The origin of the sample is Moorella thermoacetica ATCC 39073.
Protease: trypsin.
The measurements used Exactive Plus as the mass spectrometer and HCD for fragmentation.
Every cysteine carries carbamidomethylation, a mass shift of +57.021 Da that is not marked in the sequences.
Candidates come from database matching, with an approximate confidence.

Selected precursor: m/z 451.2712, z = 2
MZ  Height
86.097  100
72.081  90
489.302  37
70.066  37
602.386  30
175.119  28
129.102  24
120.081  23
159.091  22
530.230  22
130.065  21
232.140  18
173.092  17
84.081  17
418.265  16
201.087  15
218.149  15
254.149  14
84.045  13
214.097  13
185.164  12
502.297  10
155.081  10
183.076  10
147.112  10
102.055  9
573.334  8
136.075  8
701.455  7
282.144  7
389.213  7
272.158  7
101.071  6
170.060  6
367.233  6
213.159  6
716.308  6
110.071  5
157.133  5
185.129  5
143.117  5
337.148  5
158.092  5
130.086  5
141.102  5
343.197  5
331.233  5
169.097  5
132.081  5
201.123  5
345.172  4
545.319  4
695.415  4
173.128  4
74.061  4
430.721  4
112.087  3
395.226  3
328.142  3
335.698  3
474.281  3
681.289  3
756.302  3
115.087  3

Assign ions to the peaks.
{"imm V": 72.081, "imm E-H2O": 84.045, "imm K-NH3": 84.081, "imm L/I": 86.097, "a1": 102.055, "y1-H2O": 129.102, "y1-NH3": 130.086, "y1": 147.112, "LA-CO internal": 157.133, "a2": 173.092, "b2-H2O": 183.076, "LA internal": 185.129, "VL-CO internal": 185.164, "b2": 201.087, "y2-NH3": 201.123, "VL internal": 213.159, "y2": 218.149, "a3": 272.158, "b3-H2O": 282.144, "y3": 331.233, "ASLA internal": 343.197, "b4-H2O": 395.226, "y4": 418.265, "y5": 489.302, "y6": 602.386, "y7": 701.455}

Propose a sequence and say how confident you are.
* EAVLASLAK (99%)

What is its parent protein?
Aldehyde ferredoxin oxidoreductase (Moth_0722, Q2RKJ9), residues 218 to 226 (not unique: other genes encoding it, 2).

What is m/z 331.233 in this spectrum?
The ion y3 gives the peak at m/z 331.233; it corresponds to the last 3 residues (LAK), charge 1+.

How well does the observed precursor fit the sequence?
Computed m/z 451.2713, giving -0.2 ppm error.

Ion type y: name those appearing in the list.
y1, y2, y3, y4, y5, y6 and y7.